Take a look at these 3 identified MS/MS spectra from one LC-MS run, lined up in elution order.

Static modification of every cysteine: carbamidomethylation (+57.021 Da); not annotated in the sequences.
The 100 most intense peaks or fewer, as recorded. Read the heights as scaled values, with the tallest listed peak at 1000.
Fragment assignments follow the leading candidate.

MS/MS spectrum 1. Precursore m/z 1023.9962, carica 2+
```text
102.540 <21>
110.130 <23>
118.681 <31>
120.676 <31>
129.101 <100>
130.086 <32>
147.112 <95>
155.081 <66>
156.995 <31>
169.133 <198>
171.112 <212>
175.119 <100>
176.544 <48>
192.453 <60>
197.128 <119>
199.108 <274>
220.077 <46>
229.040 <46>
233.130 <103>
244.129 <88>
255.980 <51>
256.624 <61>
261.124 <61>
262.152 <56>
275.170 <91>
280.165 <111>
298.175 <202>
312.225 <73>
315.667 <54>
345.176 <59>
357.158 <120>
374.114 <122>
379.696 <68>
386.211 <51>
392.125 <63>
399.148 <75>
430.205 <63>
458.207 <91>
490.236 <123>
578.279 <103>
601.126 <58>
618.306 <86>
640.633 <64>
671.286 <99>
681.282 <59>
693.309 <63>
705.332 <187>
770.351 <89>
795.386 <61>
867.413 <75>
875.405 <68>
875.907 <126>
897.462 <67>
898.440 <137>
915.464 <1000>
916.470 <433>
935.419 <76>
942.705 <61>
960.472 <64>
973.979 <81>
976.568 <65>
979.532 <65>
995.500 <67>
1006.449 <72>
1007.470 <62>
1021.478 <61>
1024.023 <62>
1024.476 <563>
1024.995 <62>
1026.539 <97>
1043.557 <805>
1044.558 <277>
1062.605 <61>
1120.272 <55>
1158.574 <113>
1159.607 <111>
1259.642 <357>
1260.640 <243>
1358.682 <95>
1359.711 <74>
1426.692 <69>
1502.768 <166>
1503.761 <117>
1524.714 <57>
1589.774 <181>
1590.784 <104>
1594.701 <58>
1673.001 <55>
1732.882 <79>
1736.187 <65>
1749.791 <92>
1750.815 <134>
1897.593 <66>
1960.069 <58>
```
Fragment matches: 175.119 = y1 +R; 490.236 = y5; 618.306 = y6 +Q; 705.332 = y7 +S; 915.464 = y9 +PL; 1043.557 = y10 +K; 1158.574 = y11 +D; 1259.642 = y12 +T; 1358.682 = y13 +V; 1502.768 = y15 +GS; 1589.774 = y16 +S; 795.386 = y16 2+; 1749.791 = y17 +C; 875.405 = y17 2+; 199.108 = b2 +TP; 298.175 = b3 +V; 458.207 = b4 +C; 897.462 = y9-H2O; 898.440 = y9-NH3; 1026.539 = y10-NH3; 280.165 = b3-H2O; 671.286 = b7-H2O; 770.351 = b8-H2O; 171.112 = a2; 169.133 = internal-PV-CO; 197.128 = internal-PV; 244.129 = internal-DK; 345.176 = internal-TDK; 357.158 = internal-PVC; 392.125 = internal-CSGS; 875.907 = y17 2+ isotope; 916.470 = y9 isotope; 1044.558 = y10 isotope; 1260.640 = y12 isotope; 1503.761 = y15 isotope; 1590.784 = y16 isotope
Peptide call: TPVCSGSVTDKPLSQGNSGR (very strong)

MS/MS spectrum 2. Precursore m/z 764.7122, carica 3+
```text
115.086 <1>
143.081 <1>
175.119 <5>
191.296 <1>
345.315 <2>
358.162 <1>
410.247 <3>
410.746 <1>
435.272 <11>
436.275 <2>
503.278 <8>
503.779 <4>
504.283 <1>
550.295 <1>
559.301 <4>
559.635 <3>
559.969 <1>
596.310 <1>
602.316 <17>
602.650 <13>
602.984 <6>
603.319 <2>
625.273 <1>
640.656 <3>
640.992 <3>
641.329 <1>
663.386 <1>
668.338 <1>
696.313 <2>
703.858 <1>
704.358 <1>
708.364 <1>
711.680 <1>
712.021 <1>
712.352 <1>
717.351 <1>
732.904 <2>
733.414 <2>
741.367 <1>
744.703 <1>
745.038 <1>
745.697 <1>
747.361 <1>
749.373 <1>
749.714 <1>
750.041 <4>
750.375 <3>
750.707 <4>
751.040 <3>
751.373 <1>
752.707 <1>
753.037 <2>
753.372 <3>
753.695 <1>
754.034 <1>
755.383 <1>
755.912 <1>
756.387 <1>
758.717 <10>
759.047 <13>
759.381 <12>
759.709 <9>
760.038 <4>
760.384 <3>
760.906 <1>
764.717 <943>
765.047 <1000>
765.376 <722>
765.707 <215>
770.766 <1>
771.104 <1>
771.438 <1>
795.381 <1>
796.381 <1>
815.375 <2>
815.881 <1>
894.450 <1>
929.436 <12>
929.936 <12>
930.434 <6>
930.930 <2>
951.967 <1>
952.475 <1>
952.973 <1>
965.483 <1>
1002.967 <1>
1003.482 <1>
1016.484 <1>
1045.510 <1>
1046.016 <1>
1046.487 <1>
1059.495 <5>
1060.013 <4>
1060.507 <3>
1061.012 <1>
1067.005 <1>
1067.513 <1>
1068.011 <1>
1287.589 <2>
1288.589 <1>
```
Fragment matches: 175.119 = y1 +R; 435.272 = y3 +FL; 550.295 = y4 +D; 663.386 = y5 +L; 410.247 = y6 2+ +R; 503.278 = y8 2+ +GE; 596.310 = y10 2+ +GE; 668.338 = y12 2+ +GS; 703.858 = y13 2+ +A; 717.351 = y19 3+; 143.081 = b2 +AA; 1287.589 = b13; 815.375 = b16 2+ +GER; 929.436 = b18 2+ +LD; 1002.967 = b19 2+ +F; 1059.495 = b20 2+ +L; 894.450 = y16-NH3 2+; 951.967 = y17-NH3 2+; 1016.484 = y18-NH3 2+; 1067.005 = y19-NH3 2+; 115.086 = a2; 758.717 = prec-H2O 3+; 764.717 = prec 3+; 410.746 = y6 2+ isotope; 436.275 = y3 isotope; 503.779 = y8 2+ isotope; 504.283 = y8 2+ 2nd isotope; 704.358 = y13 2+ isotope; 759.047 = prec-H2O 3+ isotope; 759.381 = prec-H2O 3+ 2nd isotope; 759.709 = prec-H2O 3+ 3rd isotope; 765.047 = prec 3+ isotope; 765.376 = prec 3+ 2nd isotope; 765.707 = prec 3+ 3rd isotope; 815.881 = b16 2+ isotope; 929.936 = b18 2+ isotope; 930.434 = b18 2+ 2nd isotope; 930.930 = b18 2+ 3rd isotope; 952.475 = y17-NH3 2+ isotope; 952.973 = y17-NH3 2+ 2nd isotope; 1067.513 = y19-NH3 2+ isotope; 1068.011 = y19-NH3 2+ 2nd isotope; 1288.589 = b13 isotope
Peptide call: AATEDERLAGSGEGERLDFLR (very strong)

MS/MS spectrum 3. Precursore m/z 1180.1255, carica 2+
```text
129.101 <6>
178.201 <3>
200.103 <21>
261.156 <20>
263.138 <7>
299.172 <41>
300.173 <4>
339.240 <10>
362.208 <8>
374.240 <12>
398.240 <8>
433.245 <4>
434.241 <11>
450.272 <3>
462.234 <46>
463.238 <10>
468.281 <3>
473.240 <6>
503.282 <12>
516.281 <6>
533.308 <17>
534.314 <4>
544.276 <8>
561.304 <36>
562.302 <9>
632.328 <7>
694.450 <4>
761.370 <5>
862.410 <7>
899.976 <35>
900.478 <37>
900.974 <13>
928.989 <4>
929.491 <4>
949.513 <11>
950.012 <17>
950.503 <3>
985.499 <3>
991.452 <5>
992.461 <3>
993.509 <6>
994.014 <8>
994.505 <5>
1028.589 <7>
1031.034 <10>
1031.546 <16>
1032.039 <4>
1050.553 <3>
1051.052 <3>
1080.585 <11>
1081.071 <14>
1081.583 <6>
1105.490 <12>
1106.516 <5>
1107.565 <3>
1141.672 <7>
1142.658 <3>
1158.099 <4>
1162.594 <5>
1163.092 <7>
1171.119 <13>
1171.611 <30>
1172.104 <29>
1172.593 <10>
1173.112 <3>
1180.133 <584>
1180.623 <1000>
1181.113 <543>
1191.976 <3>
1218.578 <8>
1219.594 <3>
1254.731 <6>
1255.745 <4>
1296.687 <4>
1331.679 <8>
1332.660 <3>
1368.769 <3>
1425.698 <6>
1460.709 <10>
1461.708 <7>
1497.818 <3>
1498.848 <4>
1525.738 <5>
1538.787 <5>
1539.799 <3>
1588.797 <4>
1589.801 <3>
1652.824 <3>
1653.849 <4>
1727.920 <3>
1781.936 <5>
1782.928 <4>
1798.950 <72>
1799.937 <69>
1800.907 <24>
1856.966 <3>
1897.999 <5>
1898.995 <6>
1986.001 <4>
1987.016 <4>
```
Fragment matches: 261.156 = y2 +NK; 374.240 = y3 +I; 503.282 = y4 +E; 632.328 = y5 +E; 761.370 = y6 +E; 862.410 = y7 +T; 991.452 = y8 +E; 1105.490 = y9 +N; 1218.578 = y10 +L; 1331.679 = y11 +L; 1460.709 = y12 +E; 1588.797 = y13 +K; 1798.950 = y15 +PL; 899.976 = y15 2+; 1897.999 = y16 +V; 949.513 = y16 2+; 1031.034 = y17 2+ +Y; 1080.585 = y18 2+ +V; 200.103 = b2 +AQ; 299.172 = b3 +V; 462.234 = b4 +Y; 561.304 = b5 +V; 1028.589 = b9; 1141.672 = b10 +L; 1254.731 = b11 +L; 1368.769 = b12 +N; 1497.818 = b13 +E; 1727.920 = b15 +TE; 1856.966 = b16 +E; 928.989 = b16 2+; 1986.001 = b17 +E; 993.509 = b17 2+; 129.101 = y1-H2O; 1781.936 = y15-NH3; 544.276 = b5-NH3; 434.241 = a4; 533.308 = a5; 1171.119 = prec-H2O 2+; 1171.611 = prec-NH3 2+; 263.138 = internal-VY; 339.240 = internal-PLK; 362.208 = internal-VYV; 468.281 = internal-PLKE; 694.450 = internal-PLKELL; 300.173 = b3 isotope; 463.238 = b4 isotope; 534.314 = a5 isotope; 562.302 = b5 isotope; 900.478 = y15 2+ isotope; 900.974 = y15 2+ 2nd isotope; 929.491 = b16 2+ isotope; 950.012 = y16 2+ isotope; 992.461 = y8 isotope; 994.014 = b17 2+ isotope; 1172.104 = prec-NH3 2+ isotope; 1255.745 = b11 isotope; 1461.708 = y12 isotope; 1589.801 = y13 isotope; 1782.928 = y15-NH3 isotope; 1898.995 = y16 isotope; 1987.016 = b17 isotope
Peptide call: AQVYVPLKELLNETEEEINK (very strong)

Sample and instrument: Conditions of this sample: run type: standard. Peptides were fragmented with HCD. Material: synthetic peptides.